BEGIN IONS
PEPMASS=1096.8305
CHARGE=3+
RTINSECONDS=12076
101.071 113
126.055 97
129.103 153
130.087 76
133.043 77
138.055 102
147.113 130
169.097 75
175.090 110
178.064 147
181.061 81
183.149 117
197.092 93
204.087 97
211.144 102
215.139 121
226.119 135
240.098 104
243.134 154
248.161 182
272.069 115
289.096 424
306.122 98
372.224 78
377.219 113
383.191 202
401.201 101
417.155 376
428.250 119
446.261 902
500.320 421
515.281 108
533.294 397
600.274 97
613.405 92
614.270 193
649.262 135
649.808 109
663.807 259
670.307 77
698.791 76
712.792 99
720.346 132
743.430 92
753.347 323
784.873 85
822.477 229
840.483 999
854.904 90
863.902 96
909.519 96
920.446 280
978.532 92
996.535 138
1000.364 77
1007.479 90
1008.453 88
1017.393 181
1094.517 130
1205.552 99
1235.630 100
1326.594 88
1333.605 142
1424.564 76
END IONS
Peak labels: 147.113 y1; 248.161 y2; 446.261 y4; 533.294 y5; 743.430 y7; 840.483 y8; 1007.479 y9; 1094.517 y10; 289.096 b2; 417.155 b3; 670.307 b5; 712.792 b11(2+); 129.103 y1-H2O; 130.087 y1-NH3; 428.250 y4-H2O; 515.281 y5-H2O; 822.477 y8-H2O; 996.535 y10-H3PO4; 1205.552 y11-NH3; 1333.605 y12-H2O; 272.069 b2-NH3; 753.347 b6-H3PO4; 1017.393 b8-H3PO4; 614.270 b10-H3PO4(2+); 1326.594 b11-H3PO4; 663.807 b11-H3PO4(2+); 720.346 b12-H3PO4(2+); 784.873 b13-H3PO4(2+); 863.902 b15-H3PO4(2+); 920.446 b16-H3PO4(2+); 133.043 a1; 183.149 int(PL-CO); 211.144 int(PL); 215.139 int(TI); 226.119 int(QP); 243.134 int(LE); 401.201 int(LEGT); 101.071 immonium Q
Top hit: C[+57.0215]QQPRT[+79.9663]PS[+79.9663]PLVLEGTIEQSS[+79.9663]PPLSPTTK
Probability correct: 0.98
Elemental formula: C131H221N36O54P3S
Explained intensity: 72%
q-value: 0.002
Precursor neutral mass: 3287.470 Da
Residues the ladder does not order: C1-Q2, P4-R5, T6-V11, L12-Q18, P22-L23, P25-T26

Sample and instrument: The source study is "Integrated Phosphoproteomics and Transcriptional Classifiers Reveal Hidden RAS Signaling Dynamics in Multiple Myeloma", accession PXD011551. This sample is of Homo sapiens origin. Conditions of this sample: health: multiple myeloma; strain: MM.1S; extract: phosphopeptide enrichment (Fe3+-IMAC). The sample was digested using trypsin. The spectra come from Q Exactive Plus, and fragmentation was by HCD.